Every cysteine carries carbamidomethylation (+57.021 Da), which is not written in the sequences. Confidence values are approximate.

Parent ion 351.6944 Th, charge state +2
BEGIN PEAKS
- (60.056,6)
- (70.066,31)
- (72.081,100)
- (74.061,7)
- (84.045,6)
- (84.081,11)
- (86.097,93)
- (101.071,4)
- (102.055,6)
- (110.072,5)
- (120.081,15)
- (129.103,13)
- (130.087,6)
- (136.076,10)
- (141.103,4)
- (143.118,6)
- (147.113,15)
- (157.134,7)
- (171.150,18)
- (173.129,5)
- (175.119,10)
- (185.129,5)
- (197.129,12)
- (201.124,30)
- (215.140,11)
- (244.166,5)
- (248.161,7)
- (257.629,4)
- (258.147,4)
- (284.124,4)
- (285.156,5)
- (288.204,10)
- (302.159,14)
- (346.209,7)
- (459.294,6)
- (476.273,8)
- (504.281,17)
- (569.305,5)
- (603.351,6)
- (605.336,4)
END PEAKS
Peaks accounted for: y(1) at 147.113, y(4) at 346.209, y(1)-18 at 129.103, y(1)-17 at 130.087, y(3)-17 at 258.147, a(2) at 143.118, imm V at 72.081, imm E-18 at 84.045, imm K-17 at 84.081, imm E at 102.055
Best candidate: AVEGAAGK
Assignment confidence: 0.90
Close rivals: none close
Formula: C29H51N9O11
Error: +4.9 ppm
Share of listed intensity explained: 32%
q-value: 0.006
From protein: Peptidyl-prolyl cis-trans isomerase FKBP5 (Fkbp5, Q64378)
Protein positions: 433-440
Precursor neutral mass: 701.374 Da

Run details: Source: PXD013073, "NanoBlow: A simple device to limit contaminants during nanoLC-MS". This one is from Mus musculus. Whole mouse brain lysed in SDC, reduced/alkylated, trypsin digested, HLB-SPE cleanup; Easy-nLC 1000 with 7 cm C18-AQ column, 12 or 120 min gradients, Q Exactive positive mode, top-15 DDA HCD. Conditions of this sample: material: brain tryptic digest; dose: 100 ng peptide injected. Proteolysis: trypsin. Fragmentation was carried out by HCD, with Q Exactive as the instrument.